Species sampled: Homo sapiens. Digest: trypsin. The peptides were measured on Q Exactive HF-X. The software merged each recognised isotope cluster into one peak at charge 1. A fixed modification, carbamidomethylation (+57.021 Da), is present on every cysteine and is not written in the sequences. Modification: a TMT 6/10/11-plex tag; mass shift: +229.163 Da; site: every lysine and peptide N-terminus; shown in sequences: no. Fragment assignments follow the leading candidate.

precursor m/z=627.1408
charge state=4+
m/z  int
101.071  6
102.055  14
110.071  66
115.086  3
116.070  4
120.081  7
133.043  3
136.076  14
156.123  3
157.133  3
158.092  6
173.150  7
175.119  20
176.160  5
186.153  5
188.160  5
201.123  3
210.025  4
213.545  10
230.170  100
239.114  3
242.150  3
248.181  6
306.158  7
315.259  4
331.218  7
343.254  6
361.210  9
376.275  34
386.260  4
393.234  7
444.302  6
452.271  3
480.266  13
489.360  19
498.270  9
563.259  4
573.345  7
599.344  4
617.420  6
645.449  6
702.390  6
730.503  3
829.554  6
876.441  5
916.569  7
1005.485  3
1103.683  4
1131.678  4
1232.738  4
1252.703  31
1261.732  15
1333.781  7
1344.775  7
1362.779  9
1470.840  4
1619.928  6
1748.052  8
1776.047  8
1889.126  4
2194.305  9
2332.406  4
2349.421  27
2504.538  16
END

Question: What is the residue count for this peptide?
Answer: The peptide has 14 residues.

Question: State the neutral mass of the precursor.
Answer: The value is 2504.534 Da, the product of (m/z − 1.00728) and 4.

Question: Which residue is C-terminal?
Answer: It is lysine (K).

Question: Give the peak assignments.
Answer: y1+ +K (376.275), y2+ +L (489.360), y3+ +Q (617.420), y4+ +L (730.503), b1+ +L (343.254), b3+ +KE (829.554), b6+ +SNT (1131.678), b10+ (1776.047), b11+ +L (1889.126), a1+ (315.259), a6+ (1103.683), a10+ (1748.052), imm. Q (101.071), imm. E (102.055), whole tag (230.170)

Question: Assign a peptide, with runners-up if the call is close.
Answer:
* LKESNTTKGELQLK: 0.99

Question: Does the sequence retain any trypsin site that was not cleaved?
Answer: 2: after K2 and K8.

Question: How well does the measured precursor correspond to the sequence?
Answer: Calculated m/z 627.1410 implies an error of -0.3 ppm.